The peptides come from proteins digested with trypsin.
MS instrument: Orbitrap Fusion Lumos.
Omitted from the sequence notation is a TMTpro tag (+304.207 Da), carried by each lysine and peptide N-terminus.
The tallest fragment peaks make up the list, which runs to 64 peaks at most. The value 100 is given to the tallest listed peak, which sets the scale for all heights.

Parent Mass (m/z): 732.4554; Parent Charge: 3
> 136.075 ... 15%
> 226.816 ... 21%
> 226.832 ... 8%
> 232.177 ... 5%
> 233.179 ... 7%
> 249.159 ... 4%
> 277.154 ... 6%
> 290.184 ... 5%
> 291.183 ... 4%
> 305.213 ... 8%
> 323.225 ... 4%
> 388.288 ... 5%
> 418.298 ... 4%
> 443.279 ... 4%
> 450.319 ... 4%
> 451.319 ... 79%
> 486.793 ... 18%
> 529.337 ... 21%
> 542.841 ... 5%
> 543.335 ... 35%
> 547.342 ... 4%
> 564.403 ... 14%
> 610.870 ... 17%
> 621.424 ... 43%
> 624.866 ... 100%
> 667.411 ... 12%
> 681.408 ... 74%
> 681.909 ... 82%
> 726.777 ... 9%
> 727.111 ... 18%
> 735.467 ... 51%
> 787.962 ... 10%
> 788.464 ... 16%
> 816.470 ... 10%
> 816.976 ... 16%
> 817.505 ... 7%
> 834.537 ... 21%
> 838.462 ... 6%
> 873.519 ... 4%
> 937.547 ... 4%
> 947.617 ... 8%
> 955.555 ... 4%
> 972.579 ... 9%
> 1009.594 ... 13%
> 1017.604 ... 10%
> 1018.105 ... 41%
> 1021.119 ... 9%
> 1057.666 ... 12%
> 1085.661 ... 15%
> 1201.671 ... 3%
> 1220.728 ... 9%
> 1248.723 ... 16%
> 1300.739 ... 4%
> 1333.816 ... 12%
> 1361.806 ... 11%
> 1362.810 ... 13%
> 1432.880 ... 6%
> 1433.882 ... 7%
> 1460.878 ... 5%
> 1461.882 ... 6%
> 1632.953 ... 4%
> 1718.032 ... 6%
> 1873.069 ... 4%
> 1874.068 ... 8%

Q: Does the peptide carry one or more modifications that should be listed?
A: None to report.

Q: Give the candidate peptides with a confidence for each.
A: ERVPVSIYLVNGIK
Est. probability: 90%

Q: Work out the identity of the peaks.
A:
m/z 136.08: immonium Y
m/z 249.16: internal IY-CO
m/z 277.15: internal IY
m/z 305.21: cleaved tag
m/z 443.28: b(5)(2+)
m/z 451.32: y(1)
m/z 486.79: b(6)(2+)
m/z 543.34: b(7)(2+)
m/z 564.40: y(2)
m/z 621.42: y(3)
m/z 624.87: b(8)(2+)
m/z 681.41: b(9)(2+)
m/z 681.91: b(9)(2+) M+1
m/z 726.78: prec-NH3(3+)
m/z 727.11: prec-NH3(3+) M+1
m/z 735.47: y(4)
m/z 787.96: b(11)(2+)
m/z 788.46: b(11)(2+) M+1
m/z 816.47: b(12)(2+)
m/z 816.98: b(12)(2+) M+1
m/z 817.51: y(5)-NH3
m/z 834.54: y(5)
m/z 947.62: y(6)
m/z 955.56: b(6)-NH3
m/z 972.58: b(6)
m/z 1057.67: a(7)
m/z 1085.66: b(7)
m/z 1220.73: a(8)
m/z 1248.72: b(8)
m/z 1333.82: a(9)
m/z 1361.81: b(9)
m/z 1362.81: b(9) M+1
m/z 1432.88: a(10)
m/z 1433.88: a(10) M+1
m/z 1460.88: b(10)
m/z 1461.88: b(10) M+1

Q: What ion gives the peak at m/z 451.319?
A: m/z 451.319 is identified as y(1), representing the last residue (K), charge 1+.

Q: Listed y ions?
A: y1, y2, y3, y4, y5 and y6.

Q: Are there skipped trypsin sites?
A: It contains 1, located after R2.